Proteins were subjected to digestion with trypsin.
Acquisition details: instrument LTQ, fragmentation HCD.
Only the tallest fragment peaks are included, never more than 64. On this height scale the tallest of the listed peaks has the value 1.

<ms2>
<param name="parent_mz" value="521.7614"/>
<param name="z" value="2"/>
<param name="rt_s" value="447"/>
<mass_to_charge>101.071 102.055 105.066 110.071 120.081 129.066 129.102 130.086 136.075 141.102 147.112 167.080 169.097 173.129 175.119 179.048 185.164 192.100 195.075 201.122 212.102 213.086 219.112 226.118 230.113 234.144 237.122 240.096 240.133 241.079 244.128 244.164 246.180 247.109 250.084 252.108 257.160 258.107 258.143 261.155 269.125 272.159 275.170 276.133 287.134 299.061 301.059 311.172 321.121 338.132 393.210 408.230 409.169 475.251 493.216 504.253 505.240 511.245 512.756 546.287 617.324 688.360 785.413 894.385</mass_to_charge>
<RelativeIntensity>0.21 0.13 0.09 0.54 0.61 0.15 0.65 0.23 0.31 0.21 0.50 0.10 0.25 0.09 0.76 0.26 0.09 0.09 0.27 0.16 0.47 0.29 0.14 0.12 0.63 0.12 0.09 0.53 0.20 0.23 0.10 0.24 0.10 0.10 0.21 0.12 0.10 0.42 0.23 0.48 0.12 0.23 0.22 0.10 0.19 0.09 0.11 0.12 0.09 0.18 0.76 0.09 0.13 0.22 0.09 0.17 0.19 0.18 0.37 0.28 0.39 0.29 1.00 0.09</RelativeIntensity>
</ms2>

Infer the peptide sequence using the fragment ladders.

For precursor m/z 521.7614 and charge 2+: neutral mass 1041.508 Da.

y ladder (C-terminus first), start = water + proton (19.018):
y1 147.112: +128.094 = K
y2 275.170: +128.058 = Q
y4 475.251: +200.081 = tentatively A + E, order unknown
y5 546.287: +71.036 = A
y6 617.324: +71.037 = A
y7 688.360: +71.036 = A
y8 785.413: +97.053 = P
What remains between the final y ion and the whole peptide (MH+)? 257.10 = tentatively A + W, or C(+57.02) + P, or E + Q, order unknown

Together the steps give <gap 257.10>PAAA<gap 200.081>QK, with each open stretch written as its mass.

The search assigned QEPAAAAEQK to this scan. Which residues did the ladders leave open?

- QE: calculated 257.101, observed 257.10
- AE: calculated 200.080, observed 200.081
Its calculated mass is 1041.509 Da, and the precursor gives 1041.508.

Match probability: 0.99
Annotation:
mz,ion
101.07,a1
102.06,imm. E
129.10,y1-H2O
130.09,y1-NH3
141.10,internal PA-CO
147.11,y1
169.10,internal PA
230.11,a2
240.10,b2-H2O
240.13,internal PAA
241.08,b2-NH3
257.16,y2-H2O
258.11,b2
258.14,y2-NH3
275.17,y2
311.17,internal PAAA
338.13,b3-NH3
393.21,y8++
409.17,b4-NH3
475.25,y4
512.76,precursor-H2O++
546.29,y5
617.32,y6
688.36,y7
785.41,y8